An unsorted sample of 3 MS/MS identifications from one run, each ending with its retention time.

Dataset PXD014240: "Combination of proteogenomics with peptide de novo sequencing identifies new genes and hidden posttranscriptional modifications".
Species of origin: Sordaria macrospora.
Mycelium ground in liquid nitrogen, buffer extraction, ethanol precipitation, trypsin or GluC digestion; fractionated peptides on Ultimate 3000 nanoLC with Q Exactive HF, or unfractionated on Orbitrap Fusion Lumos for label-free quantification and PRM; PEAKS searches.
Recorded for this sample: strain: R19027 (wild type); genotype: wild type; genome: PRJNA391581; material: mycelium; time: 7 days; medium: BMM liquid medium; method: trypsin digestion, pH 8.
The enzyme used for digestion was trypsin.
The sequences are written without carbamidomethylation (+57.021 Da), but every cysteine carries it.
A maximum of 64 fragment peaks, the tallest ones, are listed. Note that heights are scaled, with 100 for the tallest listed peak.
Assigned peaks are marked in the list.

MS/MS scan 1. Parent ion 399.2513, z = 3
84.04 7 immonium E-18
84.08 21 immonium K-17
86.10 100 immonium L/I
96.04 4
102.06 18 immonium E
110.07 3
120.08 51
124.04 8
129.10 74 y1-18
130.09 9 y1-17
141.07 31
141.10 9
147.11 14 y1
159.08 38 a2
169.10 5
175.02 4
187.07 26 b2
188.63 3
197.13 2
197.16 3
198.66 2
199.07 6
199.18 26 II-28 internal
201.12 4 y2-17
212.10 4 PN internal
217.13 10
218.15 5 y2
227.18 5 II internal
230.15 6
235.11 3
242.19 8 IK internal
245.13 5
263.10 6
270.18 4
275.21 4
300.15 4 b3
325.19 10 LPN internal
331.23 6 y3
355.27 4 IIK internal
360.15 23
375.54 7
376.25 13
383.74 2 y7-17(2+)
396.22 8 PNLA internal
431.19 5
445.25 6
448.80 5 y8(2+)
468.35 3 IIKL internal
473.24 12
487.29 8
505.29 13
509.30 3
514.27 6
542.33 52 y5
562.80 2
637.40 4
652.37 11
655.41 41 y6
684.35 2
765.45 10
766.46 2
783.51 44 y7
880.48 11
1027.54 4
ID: GEIIKLPNLAK (near certain)
Recorded at 45.8 min

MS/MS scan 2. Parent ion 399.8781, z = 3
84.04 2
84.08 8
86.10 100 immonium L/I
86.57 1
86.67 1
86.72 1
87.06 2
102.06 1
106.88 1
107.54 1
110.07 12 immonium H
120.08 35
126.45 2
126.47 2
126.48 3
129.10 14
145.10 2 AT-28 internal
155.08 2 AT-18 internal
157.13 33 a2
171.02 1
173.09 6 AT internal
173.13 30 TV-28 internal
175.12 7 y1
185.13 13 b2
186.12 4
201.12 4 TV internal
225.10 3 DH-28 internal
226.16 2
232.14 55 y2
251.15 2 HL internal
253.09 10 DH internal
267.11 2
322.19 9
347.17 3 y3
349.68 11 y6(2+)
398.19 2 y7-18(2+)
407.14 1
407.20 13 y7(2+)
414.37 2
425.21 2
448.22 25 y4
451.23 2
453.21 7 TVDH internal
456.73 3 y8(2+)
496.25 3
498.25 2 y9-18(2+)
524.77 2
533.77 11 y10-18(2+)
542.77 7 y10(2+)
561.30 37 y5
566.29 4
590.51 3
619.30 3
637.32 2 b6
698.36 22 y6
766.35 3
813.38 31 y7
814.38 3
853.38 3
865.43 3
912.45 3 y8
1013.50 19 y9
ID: LATVDHLTN(+0.98)GR (near certain)
Recorded at 20.5 min

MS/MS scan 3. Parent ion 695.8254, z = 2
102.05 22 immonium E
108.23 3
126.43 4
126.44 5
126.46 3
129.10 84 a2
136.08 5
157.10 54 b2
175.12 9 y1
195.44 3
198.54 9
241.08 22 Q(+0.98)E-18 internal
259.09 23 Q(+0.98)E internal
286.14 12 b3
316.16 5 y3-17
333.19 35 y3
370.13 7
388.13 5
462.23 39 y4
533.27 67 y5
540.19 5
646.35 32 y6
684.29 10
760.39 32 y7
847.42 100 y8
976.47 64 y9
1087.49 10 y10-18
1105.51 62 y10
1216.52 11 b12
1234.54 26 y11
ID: GVQ(+0.98)EESNLAETGR (near certain)
Recorded at 20.6 min